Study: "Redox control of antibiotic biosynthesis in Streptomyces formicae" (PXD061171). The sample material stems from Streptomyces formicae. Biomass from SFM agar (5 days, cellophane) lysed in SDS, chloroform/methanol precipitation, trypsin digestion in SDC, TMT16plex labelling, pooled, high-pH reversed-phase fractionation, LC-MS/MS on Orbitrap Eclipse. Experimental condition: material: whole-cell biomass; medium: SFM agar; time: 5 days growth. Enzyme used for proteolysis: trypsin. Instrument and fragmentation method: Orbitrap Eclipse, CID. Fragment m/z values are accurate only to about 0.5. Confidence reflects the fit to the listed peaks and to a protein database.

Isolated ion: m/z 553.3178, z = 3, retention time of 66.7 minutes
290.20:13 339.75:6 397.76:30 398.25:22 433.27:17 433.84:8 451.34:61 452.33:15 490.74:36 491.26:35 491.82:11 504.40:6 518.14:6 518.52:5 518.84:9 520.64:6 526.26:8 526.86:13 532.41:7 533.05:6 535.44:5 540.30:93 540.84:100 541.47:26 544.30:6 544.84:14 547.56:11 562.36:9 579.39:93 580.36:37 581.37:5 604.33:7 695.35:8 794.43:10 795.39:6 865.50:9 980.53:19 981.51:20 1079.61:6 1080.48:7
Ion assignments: 451.34 [y1 +K(+304.21)] | 579.39 [y2 +Q] | 290.20 [y2^2] | 339.75 [y3^2 +V] | 695.35 [b3 +(+304.21)-ENF] | 794.43 [b4 +V] | 865.50 [b5 +A] | 980.53 [b6 +D] | 490.74 [b6^2] | 1079.61 [b7 +V] | 540.30 [b7^2] | 562.36 [y2-NH3] | 452.33 [y1 iso1] | 580.36 [y2 iso1] | 795.39 [b4 iso1]
Peptide matches:
1. (+304.21)-ENFVADVQK(+304.21) [very high, 99%]
PTMs: a TMTpro tag on the N-terminus and a TMTpro tag on K9; Calculated monoisotopic mass: 1656.9332 Da; Backbone bonds with an ion: 6 of 8; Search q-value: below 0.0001